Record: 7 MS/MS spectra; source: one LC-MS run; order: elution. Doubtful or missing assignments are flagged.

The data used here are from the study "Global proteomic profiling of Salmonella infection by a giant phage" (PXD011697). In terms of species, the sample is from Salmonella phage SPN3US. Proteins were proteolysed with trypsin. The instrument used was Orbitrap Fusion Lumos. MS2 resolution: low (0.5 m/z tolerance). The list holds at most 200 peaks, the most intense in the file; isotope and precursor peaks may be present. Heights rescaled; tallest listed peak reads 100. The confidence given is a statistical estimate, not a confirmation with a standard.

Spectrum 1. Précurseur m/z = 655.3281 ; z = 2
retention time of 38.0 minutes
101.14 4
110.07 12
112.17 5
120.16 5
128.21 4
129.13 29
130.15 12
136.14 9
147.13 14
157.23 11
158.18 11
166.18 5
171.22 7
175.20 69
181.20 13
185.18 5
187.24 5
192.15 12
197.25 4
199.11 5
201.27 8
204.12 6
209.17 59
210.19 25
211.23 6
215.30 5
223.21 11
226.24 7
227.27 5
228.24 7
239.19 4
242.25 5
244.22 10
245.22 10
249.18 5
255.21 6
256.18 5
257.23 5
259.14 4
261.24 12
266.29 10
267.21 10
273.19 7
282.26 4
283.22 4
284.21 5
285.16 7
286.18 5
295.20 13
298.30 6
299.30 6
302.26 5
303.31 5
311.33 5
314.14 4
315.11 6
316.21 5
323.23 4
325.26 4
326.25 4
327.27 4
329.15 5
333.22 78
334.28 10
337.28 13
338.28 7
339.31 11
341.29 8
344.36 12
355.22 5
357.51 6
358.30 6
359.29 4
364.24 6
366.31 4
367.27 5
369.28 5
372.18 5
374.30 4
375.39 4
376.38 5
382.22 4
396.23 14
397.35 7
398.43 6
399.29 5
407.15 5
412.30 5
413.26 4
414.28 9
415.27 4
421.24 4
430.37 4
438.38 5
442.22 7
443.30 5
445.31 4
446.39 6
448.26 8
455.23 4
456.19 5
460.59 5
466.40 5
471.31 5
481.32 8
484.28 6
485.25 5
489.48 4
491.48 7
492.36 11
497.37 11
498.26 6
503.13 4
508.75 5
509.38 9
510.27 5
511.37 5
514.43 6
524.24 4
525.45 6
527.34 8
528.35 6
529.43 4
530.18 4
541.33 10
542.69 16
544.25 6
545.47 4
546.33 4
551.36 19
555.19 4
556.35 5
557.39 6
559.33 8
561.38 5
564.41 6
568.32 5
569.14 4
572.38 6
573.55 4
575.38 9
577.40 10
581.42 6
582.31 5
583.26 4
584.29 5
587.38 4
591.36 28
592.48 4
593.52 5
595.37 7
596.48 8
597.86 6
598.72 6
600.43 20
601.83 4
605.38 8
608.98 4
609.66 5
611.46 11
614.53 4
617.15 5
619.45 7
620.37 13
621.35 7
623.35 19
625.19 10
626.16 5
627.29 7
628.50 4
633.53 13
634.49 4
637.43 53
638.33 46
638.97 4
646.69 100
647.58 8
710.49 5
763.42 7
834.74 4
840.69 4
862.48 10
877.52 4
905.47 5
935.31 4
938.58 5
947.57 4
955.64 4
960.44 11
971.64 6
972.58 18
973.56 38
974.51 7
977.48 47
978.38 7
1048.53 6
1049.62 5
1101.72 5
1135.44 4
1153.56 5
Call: RGGTVQ[+0.9840]YVDASR
Reliability: high, 90%
Marked peaks:
175.20	y1
333.22	y3
448.26	y4
710.49	y6
938.58	y8
1153.56	y11
577.40	y11 2+
372.18	b4
471.31	b5
600.43	b6
763.42	b7
862.48	b8
977.48	b9
1048.53	b10
157.23	y1-H2O
244.22	y2-H2O
245.22	y2-NH3
355.22	b4-NH3
960.44	b9-NH3
129.13	a1
344.36	a4
646.69	p-H2O 2+
136.14	imm(Y)
978.38	b9 M+1
1049.62	b10 M+1

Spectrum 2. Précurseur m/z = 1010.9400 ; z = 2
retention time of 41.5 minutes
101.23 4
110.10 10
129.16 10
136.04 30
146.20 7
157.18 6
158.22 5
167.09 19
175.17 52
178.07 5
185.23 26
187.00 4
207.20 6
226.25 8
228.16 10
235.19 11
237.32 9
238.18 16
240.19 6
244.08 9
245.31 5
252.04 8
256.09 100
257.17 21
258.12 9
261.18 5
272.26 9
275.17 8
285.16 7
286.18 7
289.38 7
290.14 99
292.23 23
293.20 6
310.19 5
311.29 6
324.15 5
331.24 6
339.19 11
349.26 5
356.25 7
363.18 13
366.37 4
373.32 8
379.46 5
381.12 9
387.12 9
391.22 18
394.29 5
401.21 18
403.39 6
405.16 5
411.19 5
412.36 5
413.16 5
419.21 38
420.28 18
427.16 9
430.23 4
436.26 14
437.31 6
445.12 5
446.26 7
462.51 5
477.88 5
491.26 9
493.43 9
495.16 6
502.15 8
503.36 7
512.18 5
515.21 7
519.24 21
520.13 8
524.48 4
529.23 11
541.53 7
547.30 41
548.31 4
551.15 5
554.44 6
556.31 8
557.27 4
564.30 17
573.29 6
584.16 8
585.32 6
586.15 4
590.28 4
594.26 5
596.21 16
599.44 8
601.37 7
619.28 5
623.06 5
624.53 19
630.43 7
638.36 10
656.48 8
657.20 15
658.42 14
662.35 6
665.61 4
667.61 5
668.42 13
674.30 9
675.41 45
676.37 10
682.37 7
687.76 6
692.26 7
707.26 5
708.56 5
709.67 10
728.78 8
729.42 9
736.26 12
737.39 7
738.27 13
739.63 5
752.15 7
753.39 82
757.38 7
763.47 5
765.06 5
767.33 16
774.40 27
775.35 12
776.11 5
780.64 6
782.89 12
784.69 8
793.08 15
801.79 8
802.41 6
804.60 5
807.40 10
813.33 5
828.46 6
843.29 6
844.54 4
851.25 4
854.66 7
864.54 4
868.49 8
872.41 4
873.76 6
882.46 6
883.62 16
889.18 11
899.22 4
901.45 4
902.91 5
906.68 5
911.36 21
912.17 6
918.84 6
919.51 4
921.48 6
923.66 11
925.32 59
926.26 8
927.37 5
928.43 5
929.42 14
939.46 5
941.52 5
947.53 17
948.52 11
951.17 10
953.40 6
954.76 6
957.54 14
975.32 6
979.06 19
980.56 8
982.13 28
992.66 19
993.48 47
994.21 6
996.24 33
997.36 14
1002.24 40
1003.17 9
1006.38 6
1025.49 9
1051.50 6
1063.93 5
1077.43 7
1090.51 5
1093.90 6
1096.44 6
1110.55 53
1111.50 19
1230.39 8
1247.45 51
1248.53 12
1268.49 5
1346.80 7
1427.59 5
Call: [+42.0106]-AAAYQQVHNAGDAYNDDR
Reliability: high, 85%
Marked peaks:
175.17	y1
290.14	y2
405.16	y3
519.24	y4
682.37	y5
753.39	y6
868.49	y7
925.32	y8
996.24	y9
1110.55	y10
1247.45	y11
624.53	y11 2+
185.23	b2
256.09	b3
419.21	b4
547.30	b5
675.41	b6
774.40	b7
911.36	b8
1025.49	b9
1096.44	b10
1268.49	b12
387.12	y3-H2O
736.26	y6-NH3
167.09	b2-H2O
238.18	b3-H2O
401.21	b4-H2O
529.23	b5-H2O
657.20	b6-H2O
757.38	b7-NH3
228.16	a3
391.22	a4
883.62	y15 2+ or a8
1002.24	p-H2O 2+
110.10	imm(H)
136.04	imm(Y)
520.13	y4 M+1
548.31	b5 M+1
676.37	b6 M+1
737.39	y6-NH3 M+1
775.35	b7 M+1
912.17	b8 M+1
926.26	y8 M+1
997.36	y9 M+1
1111.50	y10 M+1
1248.53	y11 M+1

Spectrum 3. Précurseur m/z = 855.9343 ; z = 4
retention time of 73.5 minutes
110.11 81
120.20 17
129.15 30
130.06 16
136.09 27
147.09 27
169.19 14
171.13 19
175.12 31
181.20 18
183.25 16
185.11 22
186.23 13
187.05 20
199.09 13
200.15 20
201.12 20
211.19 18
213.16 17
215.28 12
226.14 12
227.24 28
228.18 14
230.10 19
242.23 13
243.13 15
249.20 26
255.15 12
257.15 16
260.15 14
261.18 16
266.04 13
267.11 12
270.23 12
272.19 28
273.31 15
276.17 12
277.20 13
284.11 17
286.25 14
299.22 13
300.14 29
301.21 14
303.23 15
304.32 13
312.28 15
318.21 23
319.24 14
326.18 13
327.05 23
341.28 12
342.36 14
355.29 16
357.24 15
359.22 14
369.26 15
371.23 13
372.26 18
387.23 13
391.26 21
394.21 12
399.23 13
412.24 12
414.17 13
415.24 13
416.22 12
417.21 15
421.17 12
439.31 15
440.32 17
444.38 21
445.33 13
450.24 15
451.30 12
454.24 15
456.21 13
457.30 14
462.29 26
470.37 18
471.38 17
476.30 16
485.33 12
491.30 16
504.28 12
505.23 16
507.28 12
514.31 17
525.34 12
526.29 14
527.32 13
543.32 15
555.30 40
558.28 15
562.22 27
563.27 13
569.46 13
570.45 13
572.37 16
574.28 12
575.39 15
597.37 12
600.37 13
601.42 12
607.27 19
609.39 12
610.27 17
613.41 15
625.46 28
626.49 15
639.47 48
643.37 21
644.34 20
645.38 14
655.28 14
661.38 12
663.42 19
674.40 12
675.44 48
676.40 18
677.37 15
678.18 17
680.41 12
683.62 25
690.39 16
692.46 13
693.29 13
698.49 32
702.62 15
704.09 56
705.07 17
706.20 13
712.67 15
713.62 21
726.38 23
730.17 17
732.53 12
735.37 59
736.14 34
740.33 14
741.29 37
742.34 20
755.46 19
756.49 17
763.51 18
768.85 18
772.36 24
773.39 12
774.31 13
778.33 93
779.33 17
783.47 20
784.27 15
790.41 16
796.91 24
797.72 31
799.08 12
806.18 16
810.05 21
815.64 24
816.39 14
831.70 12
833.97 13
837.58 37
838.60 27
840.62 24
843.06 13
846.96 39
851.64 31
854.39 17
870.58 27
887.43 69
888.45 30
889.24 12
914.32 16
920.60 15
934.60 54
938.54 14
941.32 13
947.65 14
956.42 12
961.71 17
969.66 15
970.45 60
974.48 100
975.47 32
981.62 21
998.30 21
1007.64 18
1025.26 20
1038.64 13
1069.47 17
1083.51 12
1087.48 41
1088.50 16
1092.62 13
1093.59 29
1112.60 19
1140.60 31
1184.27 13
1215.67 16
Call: RLALTPMGTQAHEWFQAHQQISPDLATSQR as its M+2 isotope
Reliability: high, 95%
Marked peaks:
175.12	y1
303.23	y2
491.30	y4
562.22	y5
675.44	y6
790.41	y7
887.43	y8
974.48	y9
1087.48	y10
1215.67	y11
270.23	b2
341.28	b3
454.24	b4
555.30	b5
783.47	b7
1140.60	b11
639.47	b12 2+
704.09	b13 2+
870.58	b15 2+
934.60	b16 2+
970.45	b17 2+
1038.64	b18 2+
735.37	b19 3+
129.15	a1
242.23	a2
110.11	imm(H)
563.27	y5 M+1
676.40	y6 M+1
888.45	y8 M+1
975.47	y9 M+1
1088.50	y10 M+1

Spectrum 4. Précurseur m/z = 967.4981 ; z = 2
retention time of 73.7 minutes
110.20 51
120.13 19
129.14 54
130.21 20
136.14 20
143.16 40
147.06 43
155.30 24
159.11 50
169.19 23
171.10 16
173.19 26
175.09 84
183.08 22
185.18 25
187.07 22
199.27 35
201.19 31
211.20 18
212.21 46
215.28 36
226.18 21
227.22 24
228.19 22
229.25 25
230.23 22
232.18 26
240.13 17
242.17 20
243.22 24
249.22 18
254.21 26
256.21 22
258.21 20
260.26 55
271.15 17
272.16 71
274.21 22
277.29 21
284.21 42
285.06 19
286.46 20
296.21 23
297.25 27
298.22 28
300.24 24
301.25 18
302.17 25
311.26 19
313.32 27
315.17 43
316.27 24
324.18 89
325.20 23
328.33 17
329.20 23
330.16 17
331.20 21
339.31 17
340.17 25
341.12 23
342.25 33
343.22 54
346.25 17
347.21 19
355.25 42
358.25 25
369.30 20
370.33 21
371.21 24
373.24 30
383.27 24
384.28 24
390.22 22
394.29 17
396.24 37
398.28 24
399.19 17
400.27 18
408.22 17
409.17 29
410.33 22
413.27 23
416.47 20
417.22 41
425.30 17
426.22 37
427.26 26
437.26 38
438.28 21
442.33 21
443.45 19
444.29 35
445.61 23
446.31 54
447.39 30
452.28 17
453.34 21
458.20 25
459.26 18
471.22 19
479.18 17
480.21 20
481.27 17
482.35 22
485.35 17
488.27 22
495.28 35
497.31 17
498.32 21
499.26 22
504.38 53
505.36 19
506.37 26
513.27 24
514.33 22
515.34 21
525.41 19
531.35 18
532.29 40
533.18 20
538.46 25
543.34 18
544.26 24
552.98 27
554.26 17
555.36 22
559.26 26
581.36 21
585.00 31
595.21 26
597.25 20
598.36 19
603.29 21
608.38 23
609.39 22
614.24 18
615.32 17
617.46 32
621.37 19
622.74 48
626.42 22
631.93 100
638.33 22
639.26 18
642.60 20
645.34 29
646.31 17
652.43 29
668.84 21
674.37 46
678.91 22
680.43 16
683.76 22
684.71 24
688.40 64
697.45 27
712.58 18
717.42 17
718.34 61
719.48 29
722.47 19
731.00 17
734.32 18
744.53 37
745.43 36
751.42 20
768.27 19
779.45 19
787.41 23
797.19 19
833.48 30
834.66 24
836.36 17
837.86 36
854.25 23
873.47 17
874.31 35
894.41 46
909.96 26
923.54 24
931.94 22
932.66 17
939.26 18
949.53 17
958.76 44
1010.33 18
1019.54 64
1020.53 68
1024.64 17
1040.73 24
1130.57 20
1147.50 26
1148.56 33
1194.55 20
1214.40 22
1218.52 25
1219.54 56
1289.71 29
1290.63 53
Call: ATGITSLAAQ[+0.9840]SVDTLSGGQR
Reliability: moderate, 70%
Alternatives: ATGITSLAAQSVDTLSGGQR as its M+1 isotope [very low, 20%]
Either deamidation, or the instrument picked a heavier isotope.
Marked peaks, assuming the first:
175.09	y1
417.22	y4
504.38	y5
617.46	y6
718.34	y7
833.48	y8
1019.54	y10
1148.56	y11
1219.54	y12
1290.63	y13
343.22	b4
444.29	b5
531.35	b6
342.25	y3-H2O
426.22	b5-H2O
513.27	b6-H2O
315.17	a4
958.76	p-H2O 2+
505.36	y5 M+1
719.48	y7 M+1

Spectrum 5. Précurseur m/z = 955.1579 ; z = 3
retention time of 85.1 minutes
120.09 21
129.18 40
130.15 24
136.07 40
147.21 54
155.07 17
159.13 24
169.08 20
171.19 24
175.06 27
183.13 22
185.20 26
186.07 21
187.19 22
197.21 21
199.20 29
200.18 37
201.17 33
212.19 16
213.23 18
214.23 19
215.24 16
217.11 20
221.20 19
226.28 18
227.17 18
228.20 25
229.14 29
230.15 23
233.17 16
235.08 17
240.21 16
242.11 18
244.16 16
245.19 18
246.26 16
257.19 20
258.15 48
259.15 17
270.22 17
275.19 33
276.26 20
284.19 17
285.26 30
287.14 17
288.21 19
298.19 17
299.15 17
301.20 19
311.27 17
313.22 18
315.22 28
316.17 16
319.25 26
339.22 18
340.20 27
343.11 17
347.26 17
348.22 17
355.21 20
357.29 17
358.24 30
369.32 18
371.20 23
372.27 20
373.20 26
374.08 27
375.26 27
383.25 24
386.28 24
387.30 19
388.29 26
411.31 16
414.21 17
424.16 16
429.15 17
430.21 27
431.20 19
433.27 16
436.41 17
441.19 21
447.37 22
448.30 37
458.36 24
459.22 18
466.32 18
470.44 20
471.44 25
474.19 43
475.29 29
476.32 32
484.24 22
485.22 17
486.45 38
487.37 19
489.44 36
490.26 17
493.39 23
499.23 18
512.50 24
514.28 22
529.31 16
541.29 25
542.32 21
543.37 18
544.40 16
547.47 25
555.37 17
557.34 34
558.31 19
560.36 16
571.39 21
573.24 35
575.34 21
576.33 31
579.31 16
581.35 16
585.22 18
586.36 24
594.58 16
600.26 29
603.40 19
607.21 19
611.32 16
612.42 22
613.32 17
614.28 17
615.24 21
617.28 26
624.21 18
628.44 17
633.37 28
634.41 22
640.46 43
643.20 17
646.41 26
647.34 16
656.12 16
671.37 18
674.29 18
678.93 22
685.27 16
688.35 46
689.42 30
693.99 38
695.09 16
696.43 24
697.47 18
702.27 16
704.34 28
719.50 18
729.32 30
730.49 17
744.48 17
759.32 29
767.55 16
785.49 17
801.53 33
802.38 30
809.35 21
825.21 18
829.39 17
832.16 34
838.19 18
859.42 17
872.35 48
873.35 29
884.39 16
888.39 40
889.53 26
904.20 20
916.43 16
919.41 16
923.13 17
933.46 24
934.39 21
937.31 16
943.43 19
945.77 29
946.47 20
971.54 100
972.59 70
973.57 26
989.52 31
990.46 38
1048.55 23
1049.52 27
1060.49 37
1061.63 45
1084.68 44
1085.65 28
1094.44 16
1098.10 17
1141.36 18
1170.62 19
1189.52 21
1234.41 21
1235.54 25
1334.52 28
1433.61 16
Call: TGARPEFLVIGNMSEAQATSLAQDVQK as its M+2 isotope
Reliability: very high, 98%
Marked peaks:
147.21	y1
275.19	y2
489.44	y4
617.28	y5
688.35	y6
801.53	y7
888.39	y8
989.52	y9
1060.49	y10
159.13	b2
386.28	b4
612.42	b6
759.32	b7
872.35	b8
971.54	b9
486.45	b9 2+
1084.68	b10
693.99	b13 2+
129.18	y1-H2O
120.09	imm(F)
873.35	b8 M+1
972.59	b9 M+1
1085.65	b10 M+1

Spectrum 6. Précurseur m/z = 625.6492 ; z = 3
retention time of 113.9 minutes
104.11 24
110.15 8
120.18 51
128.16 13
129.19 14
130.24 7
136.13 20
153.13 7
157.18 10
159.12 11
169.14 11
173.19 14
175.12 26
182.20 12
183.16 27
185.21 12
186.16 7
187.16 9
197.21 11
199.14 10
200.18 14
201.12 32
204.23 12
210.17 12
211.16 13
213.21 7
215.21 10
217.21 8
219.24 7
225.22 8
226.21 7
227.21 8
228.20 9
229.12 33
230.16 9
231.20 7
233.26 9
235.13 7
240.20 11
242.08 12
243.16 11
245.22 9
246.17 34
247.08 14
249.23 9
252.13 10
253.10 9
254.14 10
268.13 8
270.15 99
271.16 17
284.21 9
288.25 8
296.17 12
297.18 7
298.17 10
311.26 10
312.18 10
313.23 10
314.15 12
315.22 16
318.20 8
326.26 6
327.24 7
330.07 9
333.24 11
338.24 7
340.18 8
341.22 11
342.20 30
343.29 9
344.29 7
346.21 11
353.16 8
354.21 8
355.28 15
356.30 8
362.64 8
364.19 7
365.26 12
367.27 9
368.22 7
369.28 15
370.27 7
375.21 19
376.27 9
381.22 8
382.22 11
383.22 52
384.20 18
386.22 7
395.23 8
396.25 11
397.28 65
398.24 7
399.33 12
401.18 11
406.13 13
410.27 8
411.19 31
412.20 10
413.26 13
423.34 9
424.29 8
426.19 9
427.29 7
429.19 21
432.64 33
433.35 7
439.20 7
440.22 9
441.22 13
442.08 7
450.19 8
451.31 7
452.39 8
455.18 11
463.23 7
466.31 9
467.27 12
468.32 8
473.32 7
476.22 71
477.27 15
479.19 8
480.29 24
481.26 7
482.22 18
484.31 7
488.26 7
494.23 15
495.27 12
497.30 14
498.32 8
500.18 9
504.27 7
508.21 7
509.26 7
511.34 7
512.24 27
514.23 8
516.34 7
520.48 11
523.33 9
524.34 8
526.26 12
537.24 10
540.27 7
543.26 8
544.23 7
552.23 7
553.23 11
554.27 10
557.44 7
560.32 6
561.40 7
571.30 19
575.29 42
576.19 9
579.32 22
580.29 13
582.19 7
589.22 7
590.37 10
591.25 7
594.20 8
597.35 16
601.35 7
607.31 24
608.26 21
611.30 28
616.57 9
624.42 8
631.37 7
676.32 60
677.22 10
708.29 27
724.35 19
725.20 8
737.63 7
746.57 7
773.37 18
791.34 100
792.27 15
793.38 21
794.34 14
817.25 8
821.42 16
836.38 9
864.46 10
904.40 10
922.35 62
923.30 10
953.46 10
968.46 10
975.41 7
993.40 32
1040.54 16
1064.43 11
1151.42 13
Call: [+42.0106]-LNIPMLSAAMDTVTEAR
Reliability: moderate, 75%
Marked peaks:
175.12	y1
246.17	y2
375.21	y3
476.22	y4
575.29	y5
676.32	y6
791.34	y7
922.35	y8
993.40	y9
497.30	y9 2+
1064.43	y10
1151.42	y11
270.15	b2
383.22	b3
480.29	b4
611.30	b5
724.35	b6
953.46	b9
229.12	y2-NH3
773.37	y7-H2O
252.13	b2-H2O
463.23	b4-NH3
793.38	b7-H2O
432.64	b8-H2O 2+
242.08	a2
104.11	imm(M)
384.20	b3 M+1
481.26	b4 M+1
576.19	y5 M+1
677.22	y6 M+1
725.20	b6 M+1
792.27	y7 M+1
923.30	y8 M+1

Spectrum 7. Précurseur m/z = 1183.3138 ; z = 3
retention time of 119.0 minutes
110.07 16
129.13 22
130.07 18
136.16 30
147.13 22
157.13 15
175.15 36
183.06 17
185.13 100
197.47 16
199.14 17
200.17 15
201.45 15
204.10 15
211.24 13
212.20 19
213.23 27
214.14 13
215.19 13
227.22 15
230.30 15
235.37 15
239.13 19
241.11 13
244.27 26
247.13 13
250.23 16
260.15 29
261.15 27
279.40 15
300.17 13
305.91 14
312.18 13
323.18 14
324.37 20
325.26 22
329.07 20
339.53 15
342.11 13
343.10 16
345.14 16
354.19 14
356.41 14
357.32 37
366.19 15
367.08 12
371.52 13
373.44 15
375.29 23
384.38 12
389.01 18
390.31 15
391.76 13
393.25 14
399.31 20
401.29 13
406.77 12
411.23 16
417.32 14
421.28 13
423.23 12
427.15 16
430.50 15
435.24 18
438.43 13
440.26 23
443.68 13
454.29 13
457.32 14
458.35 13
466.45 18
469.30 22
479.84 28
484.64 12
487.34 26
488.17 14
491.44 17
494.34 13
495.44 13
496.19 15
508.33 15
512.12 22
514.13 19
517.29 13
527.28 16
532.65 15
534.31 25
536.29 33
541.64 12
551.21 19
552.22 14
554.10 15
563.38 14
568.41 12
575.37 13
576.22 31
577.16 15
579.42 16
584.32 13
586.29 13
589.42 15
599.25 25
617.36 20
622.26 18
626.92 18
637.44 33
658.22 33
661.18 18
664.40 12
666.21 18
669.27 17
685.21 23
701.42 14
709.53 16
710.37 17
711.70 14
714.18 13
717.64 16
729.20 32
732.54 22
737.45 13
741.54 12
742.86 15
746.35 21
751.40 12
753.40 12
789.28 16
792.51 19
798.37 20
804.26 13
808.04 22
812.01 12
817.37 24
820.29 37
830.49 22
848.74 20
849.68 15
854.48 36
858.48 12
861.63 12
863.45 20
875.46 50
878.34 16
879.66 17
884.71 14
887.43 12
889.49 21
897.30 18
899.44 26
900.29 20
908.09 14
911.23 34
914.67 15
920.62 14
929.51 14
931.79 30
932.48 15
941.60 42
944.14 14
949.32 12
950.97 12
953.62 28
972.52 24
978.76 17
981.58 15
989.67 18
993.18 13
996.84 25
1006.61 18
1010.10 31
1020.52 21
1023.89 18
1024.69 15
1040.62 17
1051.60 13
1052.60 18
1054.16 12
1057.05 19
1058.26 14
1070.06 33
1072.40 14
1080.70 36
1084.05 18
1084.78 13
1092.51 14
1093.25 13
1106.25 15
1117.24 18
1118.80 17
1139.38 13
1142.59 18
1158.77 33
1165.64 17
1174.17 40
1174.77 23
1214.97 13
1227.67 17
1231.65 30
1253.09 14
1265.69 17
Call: IALPILEEIRDNTGLTC[+57.0215]HLGVLEGDAPIYLLK as its M+1 isotope
Reliability: very high, 98%
Marked peaks:
147.13	y1
260.15	y2
536.29	y4
746.35	y6
817.37	y7
932.48	y8
989.67	y9
1231.65	y11
1006.61	y18 2+
1142.59	y21 2+
185.13	b2
508.33	b5
875.46	b16 2+
1080.70	b19 2+
1158.77	b21 2+
110.07	imm(H)
136.16	imm(Y)